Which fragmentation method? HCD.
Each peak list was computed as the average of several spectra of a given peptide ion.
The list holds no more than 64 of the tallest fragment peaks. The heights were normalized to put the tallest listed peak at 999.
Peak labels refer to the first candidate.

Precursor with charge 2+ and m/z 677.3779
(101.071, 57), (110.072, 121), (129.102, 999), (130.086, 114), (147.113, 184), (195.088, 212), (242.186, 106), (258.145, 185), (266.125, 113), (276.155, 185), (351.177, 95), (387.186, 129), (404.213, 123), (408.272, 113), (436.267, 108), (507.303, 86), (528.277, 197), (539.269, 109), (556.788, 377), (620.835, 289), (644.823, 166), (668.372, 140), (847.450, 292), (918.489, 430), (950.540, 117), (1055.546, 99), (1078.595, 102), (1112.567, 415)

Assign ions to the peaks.
m/z 147.113: y1 +K
m/z 276.155: y2 +E
m/z 404.213: y3 +Q
m/z 847.450: y7
m/z 918.489: y8 +A
m/z 1055.546: y9 +H
m/z 528.277: y9 2+
m/z 1112.567: y10 +G
m/z 556.788: y10 2+
m/z 620.835: y11 2+ +K
m/z 242.186: b2 +LK
m/z 436.267: b4 +GH
m/z 507.303: b5 +A
m/z 950.540: b9
m/z 1078.595: b10 +Q
m/z 129.102: y1-H2O
m/z 130.086: y1-NH3
m/z 258.145: y2-H2O
m/z 387.186: y3-NH3
m/z 408.272: a4
m/z 668.372: parent-H2O 2+
m/z 195.088: int GH
m/z 266.125: int GHA
m/z 101.071: Imm-Q
m/z 110.072: Imm-H

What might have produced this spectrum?
LKGHATQTLQEK (prob. 0.99)

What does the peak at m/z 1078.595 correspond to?
m/z 1078.595 corresponds to b10, i.e. the first 10 residues (LKGHATQTLQ), charge 1+.

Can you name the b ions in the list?
b2, b4, b5, b9 and b10.